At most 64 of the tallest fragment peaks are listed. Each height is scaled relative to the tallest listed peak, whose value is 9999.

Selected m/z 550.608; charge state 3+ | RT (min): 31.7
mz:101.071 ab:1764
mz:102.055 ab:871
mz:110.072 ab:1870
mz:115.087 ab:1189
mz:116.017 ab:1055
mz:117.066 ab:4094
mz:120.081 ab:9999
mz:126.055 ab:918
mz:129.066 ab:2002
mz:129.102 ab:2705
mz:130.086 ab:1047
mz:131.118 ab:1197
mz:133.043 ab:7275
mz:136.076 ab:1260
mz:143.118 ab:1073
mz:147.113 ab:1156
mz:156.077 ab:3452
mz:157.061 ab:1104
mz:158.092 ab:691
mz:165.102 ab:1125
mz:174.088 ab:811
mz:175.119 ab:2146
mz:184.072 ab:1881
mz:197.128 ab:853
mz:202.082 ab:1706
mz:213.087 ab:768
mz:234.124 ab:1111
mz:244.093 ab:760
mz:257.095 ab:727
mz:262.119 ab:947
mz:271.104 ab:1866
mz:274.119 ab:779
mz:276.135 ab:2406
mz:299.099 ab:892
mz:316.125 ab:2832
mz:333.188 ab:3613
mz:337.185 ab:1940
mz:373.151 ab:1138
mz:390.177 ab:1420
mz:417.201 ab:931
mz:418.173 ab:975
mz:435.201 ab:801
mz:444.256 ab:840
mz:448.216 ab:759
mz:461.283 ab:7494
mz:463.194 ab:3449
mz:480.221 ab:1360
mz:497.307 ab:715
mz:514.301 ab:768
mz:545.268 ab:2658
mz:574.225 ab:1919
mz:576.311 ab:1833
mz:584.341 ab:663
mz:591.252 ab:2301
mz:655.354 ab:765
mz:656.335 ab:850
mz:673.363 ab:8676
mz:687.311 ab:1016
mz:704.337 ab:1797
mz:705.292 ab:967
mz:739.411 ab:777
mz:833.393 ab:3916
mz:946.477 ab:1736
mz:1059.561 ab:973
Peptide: (+57.02)-SGNFQLLC(+57.02)PDGTRK 0.70
Fragment annotation: imm. F = 120.081, y6 = 673.363, y4 = 461.283, imm. C(cam) = 133.043, a1 = 117.066, y7 = 833.393, b4 = 463.194, b3 = 316.125, y1-H2O = 129.102, FQ internal = 276.135, b5 = 591.252, y6 2+ = 337.185, b5-NH3 = 574.225, b2-H2O = 184.072, y5 = 576.311, b6 = 704.337, imm. Q = 101.071, y8 = 946.477, b2 = 202.082, NFQ internal = 390.177, y1 = 147.113, NF-CO internal = 234.124, y1-NH3 = 130.086, b6-NH3 = 687.311, y9 = 1059.561, NF internal = 262.119, y7 2+ = 417.201, b3-NH3 = 299.099, y6-NH3 = 656.335, y4-NH3 = 444.256, a2 = 174.088, a4 = 435.201, LC(+57.02) internal = 274.119, PD internal = 213.087, y6-H2O = 655.354

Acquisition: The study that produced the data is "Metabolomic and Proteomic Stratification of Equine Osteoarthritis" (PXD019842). The sample originates from Equus caballus. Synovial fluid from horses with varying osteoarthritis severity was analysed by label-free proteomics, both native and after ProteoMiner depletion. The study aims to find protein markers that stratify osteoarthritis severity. Recorded for this sample: material: synovial fluid; extract: native (no depletion). Protease for the digest: trypsin. The data come from Q Exactive.